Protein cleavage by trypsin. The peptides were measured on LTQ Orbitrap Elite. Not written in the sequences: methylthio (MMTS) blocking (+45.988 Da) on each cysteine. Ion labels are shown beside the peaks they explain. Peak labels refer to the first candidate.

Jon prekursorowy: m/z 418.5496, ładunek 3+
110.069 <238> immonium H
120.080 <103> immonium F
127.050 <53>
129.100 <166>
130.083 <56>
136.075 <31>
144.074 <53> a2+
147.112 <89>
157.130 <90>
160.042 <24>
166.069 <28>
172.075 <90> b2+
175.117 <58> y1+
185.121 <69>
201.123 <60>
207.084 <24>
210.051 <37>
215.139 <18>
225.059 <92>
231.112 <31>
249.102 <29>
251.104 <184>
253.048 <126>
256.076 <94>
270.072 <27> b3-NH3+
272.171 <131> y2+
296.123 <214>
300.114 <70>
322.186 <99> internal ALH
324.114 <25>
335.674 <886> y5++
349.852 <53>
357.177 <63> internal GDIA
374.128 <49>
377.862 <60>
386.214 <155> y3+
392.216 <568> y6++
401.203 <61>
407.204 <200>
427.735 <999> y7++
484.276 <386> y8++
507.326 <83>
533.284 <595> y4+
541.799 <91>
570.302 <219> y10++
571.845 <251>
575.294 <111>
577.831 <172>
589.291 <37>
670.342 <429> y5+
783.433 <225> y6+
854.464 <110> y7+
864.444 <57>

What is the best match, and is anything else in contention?
NGDIALHFNPR
Certainty: very strong, 99%

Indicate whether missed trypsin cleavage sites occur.
Missed sites: 0.

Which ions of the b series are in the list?
b2.

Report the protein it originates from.
Galectin (HPBE_LOCUS6092, A0A3P7XMX7), residues 190 to 200; the same sequence is also encoded elsewhere (other genes: 3).